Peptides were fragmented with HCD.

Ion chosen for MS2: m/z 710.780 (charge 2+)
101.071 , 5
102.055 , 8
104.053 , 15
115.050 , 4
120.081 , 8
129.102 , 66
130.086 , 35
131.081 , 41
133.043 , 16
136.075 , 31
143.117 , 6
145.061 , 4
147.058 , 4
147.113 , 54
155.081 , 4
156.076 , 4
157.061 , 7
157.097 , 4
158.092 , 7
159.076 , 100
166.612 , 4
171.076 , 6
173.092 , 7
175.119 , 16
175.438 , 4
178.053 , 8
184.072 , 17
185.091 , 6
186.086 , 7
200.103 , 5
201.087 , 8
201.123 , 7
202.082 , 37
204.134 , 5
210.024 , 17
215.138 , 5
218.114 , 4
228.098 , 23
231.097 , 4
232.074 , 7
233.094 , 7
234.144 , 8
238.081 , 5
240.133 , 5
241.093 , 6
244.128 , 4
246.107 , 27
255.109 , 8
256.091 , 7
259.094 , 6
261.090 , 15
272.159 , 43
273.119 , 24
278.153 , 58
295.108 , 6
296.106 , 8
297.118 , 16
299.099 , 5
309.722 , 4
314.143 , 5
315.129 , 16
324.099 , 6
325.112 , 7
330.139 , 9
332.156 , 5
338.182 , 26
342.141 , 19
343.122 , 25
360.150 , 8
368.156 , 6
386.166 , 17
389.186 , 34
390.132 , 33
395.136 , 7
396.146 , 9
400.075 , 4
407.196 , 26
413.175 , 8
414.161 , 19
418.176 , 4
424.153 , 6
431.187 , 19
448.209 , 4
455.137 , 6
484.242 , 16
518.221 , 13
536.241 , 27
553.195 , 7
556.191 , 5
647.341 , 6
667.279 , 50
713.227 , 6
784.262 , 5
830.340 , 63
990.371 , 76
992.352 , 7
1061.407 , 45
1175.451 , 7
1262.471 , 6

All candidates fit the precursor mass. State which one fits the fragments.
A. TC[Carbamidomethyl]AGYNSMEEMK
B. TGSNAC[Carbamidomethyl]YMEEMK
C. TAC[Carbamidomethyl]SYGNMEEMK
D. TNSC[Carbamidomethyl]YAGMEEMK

B; TGSNAC[Carbamidomethyl]YMEEMK.

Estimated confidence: very high, 99%
Assigned peaks: {"102.055": "imm E", "104.053": "imm M", "129.102": "y1-H2O", "130.086": "y1-NH3", "131.081": "a2", "133.043": "imm C(cam)", "136.075": "imm Y", "145.061": "int(GS)", "147.113": "y1", "158.092": "int(NA-CO)", "159.076": "b2", "184.072": "int(SN-H2O)", "186.086": "int(NA)", "202.082": "int(SN)", "218.114": "a3", "228.098": "b3-H2O", "231.097": "int(EE-CO)", "232.074": "int(AC[Carbamidomethyl])", "233.094": "int(ME-CO)", "246.107": "b3", "255.109": "int(SNA-H2O)", "259.094": "int(EE)", "261.090": "int(ME)", "273.119": "int(SNA)", "278.153": "y2", "296.106": "int(C[Carbamidomethyl]Y-CO)", "324.099": "int(C[Carbamidomethyl]Y)", "330.139": "int(GSNA)", "332.156": "a4", "342.141": "b4-H2O", "343.122": "b4-NH3", "360.150": "b4", "389.186": "y3-H2O", "390.132": "int(MEE)", "395.136": "int(AC[Carbamidomethyl]Y)", "407.196": "y3", "413.175": "b5-H2O", "414.161": "b5-NH3", "424.153": "int(YME)", "431.187": "b5", "455.137": "int(C[Carbamidomethyl]YM)", "536.241": "y4", "553.195": "int(YMEE)", "667.279": "y5", "830.340": "y6", "990.371": "y7", "1061.407": "y8", "1175.451": "y9", "1262.471": "y10"}